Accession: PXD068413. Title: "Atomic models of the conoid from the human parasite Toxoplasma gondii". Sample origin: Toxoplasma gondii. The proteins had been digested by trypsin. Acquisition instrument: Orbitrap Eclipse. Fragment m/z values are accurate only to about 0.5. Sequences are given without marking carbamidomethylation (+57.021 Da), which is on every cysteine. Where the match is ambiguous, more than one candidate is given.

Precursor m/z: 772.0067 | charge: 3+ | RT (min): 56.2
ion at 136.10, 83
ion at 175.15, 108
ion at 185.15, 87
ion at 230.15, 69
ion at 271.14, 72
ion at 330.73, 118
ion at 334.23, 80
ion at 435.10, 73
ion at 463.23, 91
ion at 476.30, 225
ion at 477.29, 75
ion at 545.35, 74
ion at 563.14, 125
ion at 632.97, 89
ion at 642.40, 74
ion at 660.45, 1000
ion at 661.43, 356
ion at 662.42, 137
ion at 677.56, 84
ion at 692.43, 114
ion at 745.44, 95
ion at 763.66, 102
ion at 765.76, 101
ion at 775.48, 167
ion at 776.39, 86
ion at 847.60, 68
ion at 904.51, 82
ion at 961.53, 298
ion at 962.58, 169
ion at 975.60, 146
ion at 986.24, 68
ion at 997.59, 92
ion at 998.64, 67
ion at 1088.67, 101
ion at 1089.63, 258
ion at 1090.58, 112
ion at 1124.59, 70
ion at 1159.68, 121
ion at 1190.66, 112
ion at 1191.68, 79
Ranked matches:
1. YGLESAASCNATGAGEDPSPGFR (0.99)
Mods: only the fixed ones | Chemical formula: C96H144N28O37S | Share of listed intensity explained: 73% | Bond coverage: 12 of 22 | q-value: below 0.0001 | Organism: Toxoplasma gondii | Neutral mass: 2312.998 Da | Residues whose order the peaks leave open: Y1-L3, S5-A6, S8-A11, G13-A14, P18-S19, P20-F22
Assignments: 660.45 [y6]; 661.43 [y6 isotope]; 961.53 [y9]; 1089.63 [y11]; 476.30 [y4]; 962.58 [y9 isotope]; 775.48 [y7]; 563.14 [b11++]; 330.73 [y6++]; 692.43 [b7]; 1090.58 [y11 isotope]; 1190.66 [y12]; 175.15 [y1]; 463.23 [b4]; 632.97 [b13-H2O++]; 776.39 [y7 isotope]; 677.56 [b14++]; 136.10 [imm(Y)]; 904.51 [y8]; 334.23 [b3]; 1191.68 [y12 isotope]; 477.29 [y4 isotope]; 1124.59 [b11]; 847.60 [y17++]